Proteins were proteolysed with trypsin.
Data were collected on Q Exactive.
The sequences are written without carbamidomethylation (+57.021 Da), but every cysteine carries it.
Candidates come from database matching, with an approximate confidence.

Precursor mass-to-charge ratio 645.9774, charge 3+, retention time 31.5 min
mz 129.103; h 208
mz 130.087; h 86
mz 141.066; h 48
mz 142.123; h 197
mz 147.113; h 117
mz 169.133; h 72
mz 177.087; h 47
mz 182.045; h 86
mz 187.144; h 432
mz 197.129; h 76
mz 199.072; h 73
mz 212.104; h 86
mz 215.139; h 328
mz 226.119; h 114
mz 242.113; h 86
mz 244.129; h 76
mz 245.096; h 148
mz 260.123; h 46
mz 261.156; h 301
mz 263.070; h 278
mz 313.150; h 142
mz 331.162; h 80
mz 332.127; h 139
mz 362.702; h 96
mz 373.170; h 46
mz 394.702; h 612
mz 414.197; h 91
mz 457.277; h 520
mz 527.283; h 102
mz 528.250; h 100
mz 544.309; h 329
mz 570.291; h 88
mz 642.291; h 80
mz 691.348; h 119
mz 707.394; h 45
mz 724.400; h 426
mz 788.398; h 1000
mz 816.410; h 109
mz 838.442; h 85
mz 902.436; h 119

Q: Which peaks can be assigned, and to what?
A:
y1-H2O: 129.10
y1-NH3: 130.09
y1: 147.11
a2: 187.14
b2-H2O: 197.13
internal NP: 212.10
b2: 215.14
internal TGT-H2O: 242.11
y2-NH3: 244.13
internal PM[Oxidation]: 245.10
internal TGT: 260.12
y2: 261.16
internal DM[Oxidation]: 263.07
internal TGTA: 331.16
internal PM[Oxidation]S: 332.13
y7-CH4SO^2: 362.70
internal TGVD: 373.17
y7^2: 394.70
y4: 457.28
b6-H2O: 527.28
internal PM[Oxidation]SPV: 528.25
y5: 544.31
internal PM[Oxidation]SPVN: 642.29
y6: 691.35
y7-CH4SO: 724.40
y7: 788.40
b9: 816.41
y8-CH4SO: 838.44
y8: 902.44

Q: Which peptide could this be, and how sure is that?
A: ITGTATGVDM[Oxidation]ANPM[Oxidation]SPVNK (99%)

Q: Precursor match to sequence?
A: m/z calculated: 645.9765. Resulting error: +1.3 ppm.

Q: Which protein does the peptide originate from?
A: Lipoprotein LpqH (lpqH, P9WK61), residues 132 to 150.

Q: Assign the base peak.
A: The ion observed at m/z 788.398 is y7. It represents the last 7 residues (PMSPVNK), charge 1+.

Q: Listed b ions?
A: b2 and b9.